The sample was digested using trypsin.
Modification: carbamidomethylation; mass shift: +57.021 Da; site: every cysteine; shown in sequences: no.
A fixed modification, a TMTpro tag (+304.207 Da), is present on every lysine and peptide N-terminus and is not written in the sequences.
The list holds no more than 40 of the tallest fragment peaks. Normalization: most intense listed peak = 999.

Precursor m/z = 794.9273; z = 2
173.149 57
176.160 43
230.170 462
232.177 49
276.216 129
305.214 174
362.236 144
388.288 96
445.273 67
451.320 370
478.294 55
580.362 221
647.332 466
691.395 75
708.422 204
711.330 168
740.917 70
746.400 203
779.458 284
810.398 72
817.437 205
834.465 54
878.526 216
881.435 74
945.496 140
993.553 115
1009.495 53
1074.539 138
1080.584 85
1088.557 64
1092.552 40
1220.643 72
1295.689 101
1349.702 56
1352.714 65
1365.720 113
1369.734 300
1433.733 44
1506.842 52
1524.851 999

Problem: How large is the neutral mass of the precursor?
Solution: 1587.840 Da [(m/z − 1.00728) × 2].

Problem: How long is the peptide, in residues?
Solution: Its length is 9 residues.

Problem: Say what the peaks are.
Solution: {"cleaved tag": 305.214, "b1": 362.236, "b2-CH4SO": 445.273, "y1": 451.320, "y2": 580.362, "b4-CH4SO": 647.332, "y3-NH3": 691.395, "y3": 708.422, "b4": 711.330, "b5-CH4SO": 746.400, "y4": 779.458, "b5": 810.398, "b6-CH4SO": 817.437, "y5": 878.526, "b6": 881.435, "b7-CH4SO": 945.496, "y6": 993.553, "b7": 1009.495, "b8-CH4SO": 1074.539, "y7": 1080.584}

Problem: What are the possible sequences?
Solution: GM(+15.99)SDVAQEK [0.99]